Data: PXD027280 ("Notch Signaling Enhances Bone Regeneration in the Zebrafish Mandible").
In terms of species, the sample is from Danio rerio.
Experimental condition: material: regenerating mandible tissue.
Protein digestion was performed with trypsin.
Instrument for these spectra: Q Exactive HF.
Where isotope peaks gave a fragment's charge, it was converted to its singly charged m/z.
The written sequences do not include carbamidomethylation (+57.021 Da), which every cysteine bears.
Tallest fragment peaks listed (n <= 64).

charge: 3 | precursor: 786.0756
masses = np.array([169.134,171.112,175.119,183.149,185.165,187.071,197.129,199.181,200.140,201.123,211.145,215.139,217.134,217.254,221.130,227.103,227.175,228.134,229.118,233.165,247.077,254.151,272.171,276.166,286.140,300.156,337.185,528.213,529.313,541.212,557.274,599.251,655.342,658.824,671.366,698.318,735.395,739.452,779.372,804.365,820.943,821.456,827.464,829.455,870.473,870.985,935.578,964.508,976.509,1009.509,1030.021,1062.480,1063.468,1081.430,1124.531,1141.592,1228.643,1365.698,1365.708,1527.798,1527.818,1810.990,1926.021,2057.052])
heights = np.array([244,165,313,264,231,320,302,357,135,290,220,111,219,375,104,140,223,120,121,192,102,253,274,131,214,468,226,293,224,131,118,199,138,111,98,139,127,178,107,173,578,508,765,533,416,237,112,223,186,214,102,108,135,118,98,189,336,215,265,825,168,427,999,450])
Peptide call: EGLMDAVLGEISGEKPIALEER
Match probability: 99%
Alternative assignments: n/a
PTMs: none
Elemental formula: C101H170N26O36S
Precursor error: +2.5 ppm
Cleavages seen: 11 of 21
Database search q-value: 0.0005
Residues whose order the peaks leave open: E1-G2, G9-E10, S12-K15, P16-E21
Matched peaks:
- internal-GL, 171.112
- y1, 175.119
- internal-PI-CO, 183.149
- b2, 187.071
- internal-IS, 201.123
- internal-PI, 211.145
- internal-DAV, 286.140
- b3, 300.156
- b5-H2O, 528.213
- b6-H2O, 599.251
- y12++, 671.366
- b7-H2O, 698.318
- y15++, 820.943
- y7, 827.464
- y16++, 870.473
- y11, 1228.643
- y14, 1527.798
- y17, 1810.990
- y18, 1926.021
- y19, 2057.052